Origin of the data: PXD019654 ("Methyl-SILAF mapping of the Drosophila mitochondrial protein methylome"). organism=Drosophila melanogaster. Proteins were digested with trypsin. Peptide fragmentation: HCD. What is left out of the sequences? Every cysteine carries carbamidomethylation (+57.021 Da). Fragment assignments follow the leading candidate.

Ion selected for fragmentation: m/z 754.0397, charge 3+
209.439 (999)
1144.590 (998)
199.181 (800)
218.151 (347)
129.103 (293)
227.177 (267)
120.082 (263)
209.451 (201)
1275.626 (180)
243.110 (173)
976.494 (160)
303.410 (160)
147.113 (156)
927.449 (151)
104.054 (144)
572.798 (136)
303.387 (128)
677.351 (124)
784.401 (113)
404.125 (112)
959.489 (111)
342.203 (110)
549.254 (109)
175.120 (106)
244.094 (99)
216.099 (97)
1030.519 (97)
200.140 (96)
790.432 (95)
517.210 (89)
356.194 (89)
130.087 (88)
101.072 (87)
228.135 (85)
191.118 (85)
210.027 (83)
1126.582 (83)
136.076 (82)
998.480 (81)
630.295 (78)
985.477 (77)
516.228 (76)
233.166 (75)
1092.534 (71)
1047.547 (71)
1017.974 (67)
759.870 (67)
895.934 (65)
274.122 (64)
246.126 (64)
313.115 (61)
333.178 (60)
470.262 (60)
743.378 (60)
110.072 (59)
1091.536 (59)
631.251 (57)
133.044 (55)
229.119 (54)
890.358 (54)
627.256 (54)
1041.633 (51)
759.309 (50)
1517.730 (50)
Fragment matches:
* 147.113 = y1
* 218.151 = y2
* 333.178 = y3
* 549.254 = y5
* 677.351 = y6
* 790.432 = y7
* 976.494 = y9
* 1144.590 = y11
* 572.798 = y11++
* 1275.626 = y12
* 1517.730 = y14
* 895.934 = y16++
* 227.177 = b2
* 342.203 = b3
* 470.262 = b4
* 630.295 = b5
* 743.378 = b6
* 985.477 = b8
* 129.103 = y1-H2O
* 130.087 = y1-NH3
* 200.140 = y2-H2O
* 1126.582 = y11-H2O
* 199.181 = a2
* 216.099 = internal DQ-CO
* 228.135 = internal LN
* 229.119 = internal ID
* 243.110 = internal NQ
* 244.094 = internal DQ
* 246.126 = internal CL-CO
* 274.122 = internal CL
* 356.194 = internal LNQ
* 404.125 = internal DQC
* 516.228 = internal QCLN
* 517.210 = internal IDQC
* 101.072 = Imm-Q
* 104.054 = Imm-M
* 133.044 = Imm-C(cam)
Candidates: {"IIDQCLNQMPAGEIKTDDAK": 0.99}
Modifications: only the fixed ones; Formula: C94H158N26O34S2; Theoretical neutral mass: 2259.0875 Da; Error: +4.3 ppm; Matched intensity: 63%; From protein: Complex I-49kD (ND-49, Q9V4E0); Protein positions: 348-367; Protein's organism: Drosophila melanogaster; Neutral mass: 2259.097 Da